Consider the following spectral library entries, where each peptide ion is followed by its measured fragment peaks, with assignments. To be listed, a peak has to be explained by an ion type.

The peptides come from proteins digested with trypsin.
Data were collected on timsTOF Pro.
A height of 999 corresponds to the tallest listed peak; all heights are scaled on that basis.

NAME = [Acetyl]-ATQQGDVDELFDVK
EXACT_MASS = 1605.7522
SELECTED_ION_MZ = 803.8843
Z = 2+
       m/z  intensity        Ion
--------------------------------
    325.15        188     b3-H2O
    343.16        130         b3
    361.20        125         y3
    508.28        286         y4
    621.37        339         y5
    687.82        176  y12-H2O²⁺
    696.84        133      y12²⁺
    742.33        161         b7
    794.87        279    p-H2O²⁺
    840.34        100     b8-NH3
    865.43        999         y7
    964.50        226         y8
   1136.54        921        y10
   1247.58        497    y11-NH3
   1264.61        547        y11
//
Estimated probability: 99%

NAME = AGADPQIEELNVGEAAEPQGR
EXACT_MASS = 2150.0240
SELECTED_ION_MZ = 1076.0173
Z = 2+
       m/z  intensity        Ion
--------------------------------
    457.25         72         y4
    586.29         13         y5
    653.32         34         b7
    657.33         20         y6
    728.37         15         y7
    857.41         10         y8
    911.41         10         b9
    914.43         32         y9
   1127.54         12        y11
   1237.60         11        b12
   1369.67         17        y13
   1836.90         73        y17
   2151.03        999          p
//
Estimated probability: 99%

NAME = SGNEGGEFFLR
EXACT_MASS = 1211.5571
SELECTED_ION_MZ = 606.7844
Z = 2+
       m/z  intensity        Ion
--------------------------------
    244.09         41 internal NE
    288.20         32         y2
    301.11         24 internal GNE
    388.14         63         b4
    418.25         36     y3-NH3
    428.14         37     b5-NH3
    435.27         82         y3
    484.18         20     b6-H2O
    565.31         65     y4-NH3
    582.34        430         y4
    693.37         72     y5-H2O
    711.38        217         y5
    750.39         80     y6-H2O
    761.26         31     b8-NH3
    768.40        589         y6
    808.40         51     y7-NH3
    825.42        999         y7
    936.45        147     y8-H2O
    954.46        389         y8
   1051.49         57     y9-NH3
   1068.50         54         y9
   1108.49         81    y10-NH3
//
Estimated probability: 99%

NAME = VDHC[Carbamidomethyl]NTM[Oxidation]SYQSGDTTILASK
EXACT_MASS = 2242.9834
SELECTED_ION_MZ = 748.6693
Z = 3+
       m/z  intensity        Ion
--------------------------------
    413.12         58 internal DHC[Carbamidomethyl]
    418.26        289         y4
    428.65        155   b7-H2O²⁺
    437.66         96       b7²⁺
    472.17        229   b8-H2O²⁺
    512.19         64         b4
    531.35        202         y5
    626.23         66         b5
    632.40        140         y6
    661.25         49  b11-H2O²⁺
    670.25         79      b11²⁺
    689.76        125  b12-H2O²⁺
    709.27        200     b6-H2O
    727.29        252         b6
    733.44        170         y7
    848.47         73         y8
    856.31        158     b7-H2O
    874.32        182         b7
    905.49        552         y9
    943.34        212     b8-H2O
    961.34        531         b8
    992.52        999        y10
   1102.56        436    y11-H2O
   1120.59        302        y11
   1124.41         86         b9
//
Estimated probability: 99%

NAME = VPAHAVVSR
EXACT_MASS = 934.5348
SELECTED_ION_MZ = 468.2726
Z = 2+
       m/z  intensity        Ion
--------------------------------
    245.12         11     y2-NH3
    306.15         53 internal PAH
    308.17         16 internal HAV
    344.19         27     y3-NH3
    377.19         58 internal PAHA
    379.21         19 internal AHAV
    460.29        388         y4
    476.26         82         b5
    513.31         14     y5-H2O
    514.30         32     y5-NH3
    531.32        999         y5
    547.33         13         a6
    575.33         26         b6
    651.36         23     y6-NH3
    668.38        631         y6
    721.41         85     y7-H2O
    739.42        682         y7
    819.45         11     y8-NH3
    836.47        561         y8
//
Estimated probability: 99%